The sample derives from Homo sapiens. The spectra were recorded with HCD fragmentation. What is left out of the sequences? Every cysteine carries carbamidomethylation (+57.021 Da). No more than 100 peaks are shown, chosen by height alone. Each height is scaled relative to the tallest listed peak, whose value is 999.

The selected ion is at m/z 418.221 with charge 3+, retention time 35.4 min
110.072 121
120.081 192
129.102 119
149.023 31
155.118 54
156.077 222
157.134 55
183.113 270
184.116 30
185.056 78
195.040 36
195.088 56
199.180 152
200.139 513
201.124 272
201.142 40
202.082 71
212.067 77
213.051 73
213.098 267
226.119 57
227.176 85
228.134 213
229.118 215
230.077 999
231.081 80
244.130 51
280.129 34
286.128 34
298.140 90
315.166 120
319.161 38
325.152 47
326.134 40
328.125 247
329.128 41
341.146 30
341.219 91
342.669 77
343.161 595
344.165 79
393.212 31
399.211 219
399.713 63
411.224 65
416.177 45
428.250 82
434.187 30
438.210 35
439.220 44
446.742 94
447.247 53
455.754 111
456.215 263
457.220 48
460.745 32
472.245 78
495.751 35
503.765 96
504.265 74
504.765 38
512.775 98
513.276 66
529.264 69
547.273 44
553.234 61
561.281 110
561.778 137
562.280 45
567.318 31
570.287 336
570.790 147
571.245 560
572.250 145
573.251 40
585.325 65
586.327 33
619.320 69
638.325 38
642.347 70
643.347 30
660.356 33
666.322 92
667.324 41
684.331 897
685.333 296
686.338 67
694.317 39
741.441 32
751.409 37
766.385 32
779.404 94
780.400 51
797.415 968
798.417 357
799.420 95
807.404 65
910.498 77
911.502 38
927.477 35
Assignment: LDNILLDKDGH, very strong, 99%
Formula: C54H89N15O19
Calculated mass: 1251.6459 Da
Explained intensity: 81%
Bond coverage: 10 of 10
Protein: Protein kinase C theta type (PRKCQ, Q04759)
Protein positions: 507-517
Stretches of unproven order: none
Assignments: 230.077 (internal DN), 797.415 (y7), 684.331 (y6), 343.161 (b3), 571.245 (y5), 200.139 (internal NI-CO), 798.417 (y7 isotope), 570.287 (y10^2+), 685.333 (y6 isotope), 201.124 (a2), 213.098 (y2), 456.215 (y4), 328.125 (y3), 156.077 (y1), 399.211 (y7^2+), 229.118 (b2), 228.134 (internal NI), 199.180 (internal IL-CO), 570.790 (y10^2+ isotope), 572.250 (y5 isotope), 561.778 (y10-NH3^2+), 110.072 (immonium H), 315.166 (a3), 455.754 (y8^2+), 561.281 (y10-H2O^2+), 512.775 (y9^2+), 503.765 (y9-H2O^2+), 799.420 (y7 2nd isotope), 779.404 (y7-H2O), 666.322 (y6-H2O), 341.219 (internal NIL), 227.176 (internal IL), 231.081 (internal DN isotope), 344.165 (b3 isotope), 342.669 (y6^2+), 910.498 (y8), 504.265 (y9-H2O^2+ isotope), 202.082 (internal DN-CO), 686.338 (y6 2nd isotope), 513.276 (y9^2+ isotope), 399.713 (y7^2+ isotope), 553.234 (y5-H2O), 195.088 (y2-H2O), 244.130 (internal DK), 780.400 (y7-H2O isotope), 457.220 (y4 isotope), 325.152 (b3-H2O), 416.177 (internal DKDG), 562.280 (y10-NH3^2+ isotope), 439.220 (b4-NH3), 329.128 (y3 isotope), 667.324 (y6-H2O isotope), 573.251 (y5 2nd isotope), 201.142 (internal NI-CO isotope), 326.134 (b3-NH3), 911.502 (y8 isotope), 504.765 (y9-H2O^2+ 2nd isotope), 438.210 (y4-H2O), 286.128 (y5^2+)